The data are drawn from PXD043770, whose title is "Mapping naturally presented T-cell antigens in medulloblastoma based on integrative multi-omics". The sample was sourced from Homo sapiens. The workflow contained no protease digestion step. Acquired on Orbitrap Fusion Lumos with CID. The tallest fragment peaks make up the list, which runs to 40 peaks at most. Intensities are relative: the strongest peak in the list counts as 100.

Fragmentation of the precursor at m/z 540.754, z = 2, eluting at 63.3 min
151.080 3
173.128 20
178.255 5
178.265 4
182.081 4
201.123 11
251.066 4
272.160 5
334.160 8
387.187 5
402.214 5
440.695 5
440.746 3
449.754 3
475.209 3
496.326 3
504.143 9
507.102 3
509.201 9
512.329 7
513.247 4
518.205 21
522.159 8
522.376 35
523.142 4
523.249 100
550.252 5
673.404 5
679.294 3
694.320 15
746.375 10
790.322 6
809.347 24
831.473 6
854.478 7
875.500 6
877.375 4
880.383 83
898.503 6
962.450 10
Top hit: SLADYEHFV (confidence 99%)
Mods: none | Elemental formula: C50H69N11O16 | Bond coverage: 5 of 8 | Source protein: Protein Shroom2 (SHROOM2, Q13796) | Position in protein: 1571-1579 | Species: Homo sapiens | Order not fixed by the main ion series: S1-L2, H7-V9
Peak identities:
173.13: a2
201.12: b2
272.16: b3
387.19: b4
402.21: y3
440.70: y7^2+
513.25: y4-18
550.25: b5
679.29: b6
694.32: y5
809.35: y6
880.38: y7